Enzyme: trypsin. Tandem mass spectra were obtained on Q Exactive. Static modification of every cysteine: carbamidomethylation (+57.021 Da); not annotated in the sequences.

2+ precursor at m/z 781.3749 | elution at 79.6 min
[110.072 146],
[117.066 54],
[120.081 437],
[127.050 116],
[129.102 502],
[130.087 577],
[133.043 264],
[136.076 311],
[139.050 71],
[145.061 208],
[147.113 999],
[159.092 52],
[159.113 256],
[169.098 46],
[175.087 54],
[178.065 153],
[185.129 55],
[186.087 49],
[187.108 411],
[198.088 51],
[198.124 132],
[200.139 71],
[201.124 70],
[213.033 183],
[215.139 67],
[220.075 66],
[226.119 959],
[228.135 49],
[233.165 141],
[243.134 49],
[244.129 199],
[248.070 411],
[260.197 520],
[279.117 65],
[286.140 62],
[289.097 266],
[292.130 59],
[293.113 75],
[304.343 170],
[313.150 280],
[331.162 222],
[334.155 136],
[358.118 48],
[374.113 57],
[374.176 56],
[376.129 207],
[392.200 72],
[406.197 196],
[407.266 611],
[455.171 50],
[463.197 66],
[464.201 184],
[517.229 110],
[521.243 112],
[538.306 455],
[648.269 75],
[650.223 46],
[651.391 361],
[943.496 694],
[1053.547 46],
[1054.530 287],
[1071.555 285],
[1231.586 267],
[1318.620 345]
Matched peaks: y1 at 147.113, y2 at 260.197, y3 at 407.266, y4 at 538.306, y5 at 651.391, y7 at 943.496, y8 at 1071.555, y9 at 1231.586, y10 at 1318.620, b2 at 145.061, b3 at 244.129, b4 at 331.162, y1-18 at 129.102, y1-17 at 130.087, y8-18 at 1053.547, y8-17 at 1054.530, b2-18 at 127.050, b3-18 at 226.119, b4-18 at 313.150, a2 at 117.066, internal SV-28 at 159.113, internal SV-18 at 169.098, internal SV at 187.108, internal EL-28 at 215.139, internal SC-28 at 220.075, internal EL at 243.134, internal SC at 248.070, internal MF at 279.117, internal CQ at 289.097, internal QY at 292.130, internal YE at 293.113, internal SCQ-18 at 358.118, internal ELM at 374.176, internal SCQ at 376.129, internal LMF at 392.200, internal YEL at 406.197, internal ELMF at 521.243, F immonium at 120.081, C(cam) immonium at 133.043, Y immonium at 136.076
Plausible peptides:
1. GSVSCQYELMFIK (confidence 99%)
PTMs: only the fixed ones; Formula: C69H108N16O21S2; Theoretical neutral mass: 1560.7316 Da; Explained intensity: 84%; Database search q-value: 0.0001